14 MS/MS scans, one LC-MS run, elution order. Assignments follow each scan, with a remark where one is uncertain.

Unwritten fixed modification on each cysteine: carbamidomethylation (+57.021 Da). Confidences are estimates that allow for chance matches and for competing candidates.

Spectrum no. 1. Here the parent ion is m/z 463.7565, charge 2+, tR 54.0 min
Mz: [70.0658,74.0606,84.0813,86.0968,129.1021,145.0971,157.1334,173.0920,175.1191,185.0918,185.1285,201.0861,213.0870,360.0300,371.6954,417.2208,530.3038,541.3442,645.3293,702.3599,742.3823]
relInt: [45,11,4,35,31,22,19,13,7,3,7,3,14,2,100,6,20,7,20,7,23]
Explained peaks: imm. P = 70.0658; imm. L/I = 86.0968; a2 = 157.1334; y1 = 175.1191; internal PD-28 = 185.0918; b2 = 185.1285; internal PD = 213.0870; y6^2+ = 371.6954; y3 = 417.2208; y4 = 530.3038; y5 = 645.3293; y6 = 742.3823
Suggested sequence: LAPDINQR
Conf.: high
Close rivals: none
Mods: none
Error: +0.3 ppm
Share of listed intensity explained: 75%
Taxon: Pseudomonas putida

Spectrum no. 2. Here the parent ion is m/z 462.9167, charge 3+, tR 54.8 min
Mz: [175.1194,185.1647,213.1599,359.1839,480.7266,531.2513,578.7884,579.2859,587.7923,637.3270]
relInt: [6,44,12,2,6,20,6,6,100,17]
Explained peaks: y1 = 175.1194; a2 = 185.1647; b2 = 213.1599; y5^2+ = 359.1839; y7^2+ = 480.7266; y8^2+ = 531.2513; y9-18^2+ = 578.7884; y9-17^2+ = 579.2859; y9^2+ = 587.7923; y10^2+ = 637.3270
Suggested sequence: LVLTNEQERER
Conf.: high
Close rivals: none
Mods: none
Error: +1.4 ppm
Share of listed intensity explained: 100%
Taxon: Pseudomonas putida

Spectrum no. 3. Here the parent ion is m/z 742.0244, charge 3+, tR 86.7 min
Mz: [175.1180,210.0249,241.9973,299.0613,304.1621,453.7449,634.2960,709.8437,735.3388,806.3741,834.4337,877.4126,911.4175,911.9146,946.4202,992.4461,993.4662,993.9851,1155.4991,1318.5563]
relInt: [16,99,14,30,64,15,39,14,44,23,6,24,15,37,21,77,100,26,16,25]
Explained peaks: y1 = 175.1180; b8^2+ = 453.7449; y5 = 634.2960; b12^2+ = 709.8437; y6 = 735.3388; y7 = 806.3741; y8 = 877.4126; y9 = 992.4461; y10 = 1155.4991; y11 = 1318.5563
Suggested sequence: IKGYHAHVYYDAATMEQAR
Conf.: fairly high
Close rivals: none
Mods: none
Error: -0.8 ppm
Share of listed intensity explained: 42%
Taxon: Pseudomonas putida

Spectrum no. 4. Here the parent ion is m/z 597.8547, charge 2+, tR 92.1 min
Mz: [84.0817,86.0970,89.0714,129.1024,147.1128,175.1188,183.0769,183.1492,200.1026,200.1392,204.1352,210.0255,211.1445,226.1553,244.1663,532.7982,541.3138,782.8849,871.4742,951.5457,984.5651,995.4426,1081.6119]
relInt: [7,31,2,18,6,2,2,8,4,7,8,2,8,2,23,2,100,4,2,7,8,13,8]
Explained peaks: imm. K-17 = 84.0817; imm. L/I = 86.0970; y1-18 = 129.1024; y1 = 147.1128; a2 = 183.1492; b2 = 211.1445; y2-18 = 226.1553; y2 = 244.1663; y9-17^2+ = 532.7982; y9^2+ = 541.3138; y7 = 871.4742; b8 = 951.5457; y8 = 984.5651; y9 = 1081.6119
Suggested sequence: IPLLRPCTPK
Conf.: high
Close rivals: none
Mods: only the fixed ones
Error: -0.5 ppm
Share of listed intensity explained: 84%
Taxon: Pseudomonas putida

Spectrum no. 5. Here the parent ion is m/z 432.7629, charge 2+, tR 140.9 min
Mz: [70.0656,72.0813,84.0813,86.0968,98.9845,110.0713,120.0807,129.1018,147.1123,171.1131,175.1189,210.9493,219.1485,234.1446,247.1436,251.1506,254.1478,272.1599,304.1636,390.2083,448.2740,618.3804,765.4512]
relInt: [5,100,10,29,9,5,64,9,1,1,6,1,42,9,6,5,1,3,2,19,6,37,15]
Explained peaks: imm. V = 72.0813; imm. K-17 = 84.0813; imm. L/I = 86.0968; imm. F = 120.0807; y1-18 = 129.1018; y1 = 147.1123; internal GI = 171.1131; a2 = 219.1485; y2 = 234.1446; b2 = 247.1436; internal GIT-18 = 254.1478; internal GIT = 272.1599; b3 = 304.1636; y4 = 448.2740; y6 = 618.3804; y7 = 765.4512
Suggested sequence: VFGITLSK
Conf.: high
Close rivals: none
Mods: none
Error: -0.5 ppm
Share of listed intensity explained: 87%

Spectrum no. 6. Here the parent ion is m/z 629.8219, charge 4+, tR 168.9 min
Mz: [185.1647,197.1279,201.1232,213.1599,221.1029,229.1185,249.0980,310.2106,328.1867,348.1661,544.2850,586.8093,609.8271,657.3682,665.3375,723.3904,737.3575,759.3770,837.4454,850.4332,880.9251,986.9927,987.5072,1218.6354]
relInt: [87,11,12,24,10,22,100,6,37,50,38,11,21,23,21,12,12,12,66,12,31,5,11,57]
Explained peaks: internal VL-28 = 185.1647; internal VP = 197.1279; internal VL = 213.1599; a2 = 221.1029; b2 = 249.0980; internal PVL = 310.2106; b3 = 348.1661; b5 = 544.2850; y11^2+ = 586.8093; b6 = 657.3682; y7 = 737.3575; y14^2+ = 759.3770; y8 = 850.4332; y16^2+ = 880.9251; y18^2+ = 986.9927
Suggested sequence: (-17.03)-QHVPVLVNEDMVGHKLGEFAGTR
Conf.: fairly high
Close rivals: none
Mods: cyclisation to pyroglutamate on the N-terminus
Error: -2.3 ppm
Share of listed intensity explained: 62%
Taxon: Pseudomonas putida

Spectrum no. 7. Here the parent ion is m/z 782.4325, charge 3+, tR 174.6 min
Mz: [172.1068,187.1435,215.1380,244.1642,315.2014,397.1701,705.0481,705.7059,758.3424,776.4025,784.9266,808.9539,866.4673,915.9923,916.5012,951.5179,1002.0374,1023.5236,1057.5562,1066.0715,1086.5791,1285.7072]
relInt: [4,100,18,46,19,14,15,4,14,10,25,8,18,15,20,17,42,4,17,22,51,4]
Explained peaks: a2 = 187.1435; b2 = 215.1380; a3 = 315.2014; y15^2+ = 808.9539; y16^2+ = 866.4673; y17^2+ = 915.9923; y17^2+ isotope = 916.5012; y18^2+ = 951.5179; y19^2+ = 1002.0374; y20-17^2+ = 1057.5562; y20^2+ = 1066.0715; y10 = 1086.5791; y12 = 1285.7072
Suggested sequence: TLQTAVDAFLAKPNDETLKAAK
Conf.: fairly high
Close rivals: none
Mods: none
Error: +5.0 ppm
Share of listed intensity explained: 72%
Taxon: Pseudomonas putida

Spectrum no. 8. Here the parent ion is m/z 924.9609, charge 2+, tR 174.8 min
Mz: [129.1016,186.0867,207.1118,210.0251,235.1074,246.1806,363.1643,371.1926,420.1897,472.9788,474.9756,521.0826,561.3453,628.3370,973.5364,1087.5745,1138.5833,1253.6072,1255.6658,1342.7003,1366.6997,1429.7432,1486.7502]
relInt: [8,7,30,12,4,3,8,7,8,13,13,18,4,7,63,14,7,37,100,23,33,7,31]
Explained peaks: y1-18 = 129.1016; internal QG = 186.0867; a2 = 207.1118; b2 = 235.1074; y2 = 246.1806; b3 = 363.1643; b4 = 420.1897; y5 = 561.3453; y12^2+ = 628.3370; y9 = 973.5364; y10 = 1087.5745; y12 = 1255.6658; y13 = 1342.7003; y14 = 1429.7432; y15 = 1486.7502
Suggested sequence: SFQGSSPANPDSIMAIVK
Conf.: high
Close rivals: none
Mods: none
Error: -0.8 ppm
Share of listed intensity explained: 69%
Taxon: Pseudomonas putida

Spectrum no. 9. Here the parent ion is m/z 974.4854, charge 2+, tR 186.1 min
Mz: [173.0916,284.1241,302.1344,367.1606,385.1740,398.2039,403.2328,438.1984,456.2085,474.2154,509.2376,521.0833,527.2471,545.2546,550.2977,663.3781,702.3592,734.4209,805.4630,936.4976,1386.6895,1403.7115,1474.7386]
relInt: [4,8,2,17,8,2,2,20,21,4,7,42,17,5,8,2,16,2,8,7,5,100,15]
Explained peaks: internal TA = 173.0916; b3-18 = 284.1241; b3 = 302.1344; b4-18 = 385.1740; y4 = 403.2328; b5-18 = 456.2085; b5 = 474.2154; b6-18 = 527.2471; b6 = 545.2546; y5 = 550.2977; y6 = 663.3781; y14^2+ = 702.3592; y7 = 734.4209; y8 = 805.4630; y9 = 936.4976; y14-17 = 1386.6895; y14 = 1403.7115; y15 = 1474.7386
Suggested sequence: ETATAAPANNAMAALFANAK
Conf.: fairly high
Close rivals: none
Mods: none
Error: +2.2 ppm
Share of listed intensity explained: 72%
Taxon: Pseudomonas putida

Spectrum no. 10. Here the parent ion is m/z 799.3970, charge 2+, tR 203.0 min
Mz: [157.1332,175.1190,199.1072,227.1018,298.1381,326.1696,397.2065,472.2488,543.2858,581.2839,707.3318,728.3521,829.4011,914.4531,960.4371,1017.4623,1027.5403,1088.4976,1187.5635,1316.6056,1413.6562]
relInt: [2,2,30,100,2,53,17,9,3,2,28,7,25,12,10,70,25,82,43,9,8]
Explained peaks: a2 = 157.1332; y1 = 175.1190; internal PE-28 = 199.1072; internal PE = 227.1018; internal APE = 298.1381; internal PEV = 326.1696; internal APEV = 397.2065; y4 = 581.2839; y12^2+ = 707.3318; y5 = 728.3521; y6 = 829.4011; y7 = 960.4371; y8 = 1017.4623; y9 = 1088.4976; y10 = 1187.5635; y11 = 1316.6056; y12 = 1413.6562
Suggested sequence: LAPEVAGMTFMQFR
Conf.: high
Close rivals: none
Mods: none
Error: +0.1 ppm
Share of listed intensity explained: 91%
Taxon: Pseudomonas putida

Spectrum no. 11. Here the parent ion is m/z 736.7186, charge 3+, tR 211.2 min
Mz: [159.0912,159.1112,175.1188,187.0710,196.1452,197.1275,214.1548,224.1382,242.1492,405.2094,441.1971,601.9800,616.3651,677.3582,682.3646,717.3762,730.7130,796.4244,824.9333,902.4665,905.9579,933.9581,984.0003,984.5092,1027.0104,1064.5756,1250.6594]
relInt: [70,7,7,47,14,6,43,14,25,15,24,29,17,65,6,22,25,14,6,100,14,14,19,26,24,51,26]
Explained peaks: imm. W = 159.0912; y1 = 175.1188; a2 = 214.1548; b2-18 = 224.1382; b2 = 242.1492; b3 = 405.2094; internal PDLD = 441.1971; y15^3+ = 601.9800; y5 = 677.3582; y11^2+ = 682.3646; precursor-18^3+ = 730.7130; y13^2+ = 796.4244; y15^2+ = 902.4665; y16^2+ = 984.0003; y16^2+ isotope = 984.5092; y9 = 1064.5756; y10 = 1250.6594
Suggested sequence: QLYPDLDLWSTAKPYLER
Conf.: fairly high
Close rivals: none
Mods: none
Error: +3.5 ppm
Share of listed intensity explained: 77%
Taxon: Pseudomonas putida

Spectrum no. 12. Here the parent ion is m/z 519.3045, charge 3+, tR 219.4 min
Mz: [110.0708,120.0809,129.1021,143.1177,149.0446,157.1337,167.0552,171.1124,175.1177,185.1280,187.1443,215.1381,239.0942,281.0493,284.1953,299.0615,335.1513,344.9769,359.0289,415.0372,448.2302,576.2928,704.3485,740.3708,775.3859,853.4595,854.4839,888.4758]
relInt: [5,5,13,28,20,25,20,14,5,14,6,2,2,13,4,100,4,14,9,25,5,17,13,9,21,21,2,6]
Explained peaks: a2 = 143.1177; b2 = 171.1124; y1 = 175.1177; b3 = 284.1953; y2 = 335.1513; y3 = 448.2302; y4 = 576.2928; y5 = 704.3485; y6 = 775.3859; y7 = 888.4758
Suggested sequence: AVITLGLLAQQLCR
Conf.: high
Close rivals: none
Mods: only the fixed ones
Error: +0.1 ppm
Share of listed intensity explained: 28%
Taxon: Pseudomonas putida

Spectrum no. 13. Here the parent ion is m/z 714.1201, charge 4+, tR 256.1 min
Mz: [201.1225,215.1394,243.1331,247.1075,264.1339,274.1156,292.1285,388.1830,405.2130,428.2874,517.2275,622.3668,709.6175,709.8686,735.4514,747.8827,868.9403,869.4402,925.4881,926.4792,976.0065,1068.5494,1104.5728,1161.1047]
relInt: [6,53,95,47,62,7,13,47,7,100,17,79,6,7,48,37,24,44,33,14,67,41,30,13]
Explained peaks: internal SL = 201.1225; internal TL = 215.1394; internal LE = 243.1331; a2 = 264.1339; b2-18 = 274.1156; b2 = 292.1285; b3-17 = 388.1830; b3 = 405.2130; y4 = 428.2874; b4-17 = 517.2275; y6 = 622.3668; precursor-18^4+ = 709.6175; precursor-17^4+ = 709.8686; y7 = 735.4514; y13^2+ = 747.8827; y15^2+ = 868.9403; y15^2+ isotope = 869.4402; y16^2+ = 925.4881; y17^2+ = 976.0065; y19^2+ = 1068.5494
Suggested sequence: QYLELAGQTLLEHSLDCFLGHPALK
Conf.: low
Close rivals: QYLELAGQTILEHSLDCFLGHPALK - low

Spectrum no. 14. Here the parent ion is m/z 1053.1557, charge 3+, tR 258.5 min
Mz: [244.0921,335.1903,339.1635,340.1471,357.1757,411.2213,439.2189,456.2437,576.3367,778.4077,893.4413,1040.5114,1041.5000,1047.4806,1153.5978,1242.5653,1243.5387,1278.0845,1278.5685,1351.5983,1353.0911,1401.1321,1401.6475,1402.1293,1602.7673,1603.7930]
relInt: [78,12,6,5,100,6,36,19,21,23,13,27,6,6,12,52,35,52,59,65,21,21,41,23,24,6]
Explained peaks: b2 = 244.0921; y3 = 335.1903; b3-18 = 339.1635; b3-17 = 340.1471; b3 = 357.1757; b4-17 = 439.2189; b4 = 456.2437; y6 = 576.3367; y8 = 778.4077; y9 = 893.4413; y10 = 1040.5114; precursor-17^3+ = 1047.4806; y11 = 1153.5978; y23^2+ = 1242.5653; y24^2+ = 1278.0845; y25^2+ = 1351.5983; y26^2+ = 1401.1321; y15 = 1602.7673
Suggested sequence: QDIVFAGGGEEEHWSQSFLFDAMGALSTK
Conf.: fairly high
Close rivals: none
Mods: none
Error: -1.5 ppm
Share of listed intensity explained: 75%
Taxon: Pseudomonas putida

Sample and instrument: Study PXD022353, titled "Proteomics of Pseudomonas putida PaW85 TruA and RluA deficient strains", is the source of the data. The sample material stems from Pseudomonas putida KT2440. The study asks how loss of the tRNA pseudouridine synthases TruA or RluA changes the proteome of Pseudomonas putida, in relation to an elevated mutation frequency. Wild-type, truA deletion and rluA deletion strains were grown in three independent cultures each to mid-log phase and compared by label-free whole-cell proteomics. Sample details: strain: PaW85 (KT2440 isogenic); material: whole cells; genotype: truA deletion; medium: M9 glucose + casamino acids; time: mid-log phase. Proteins were digested with trypsin. Instrument for these spectra: LTQ Orbitrap XL.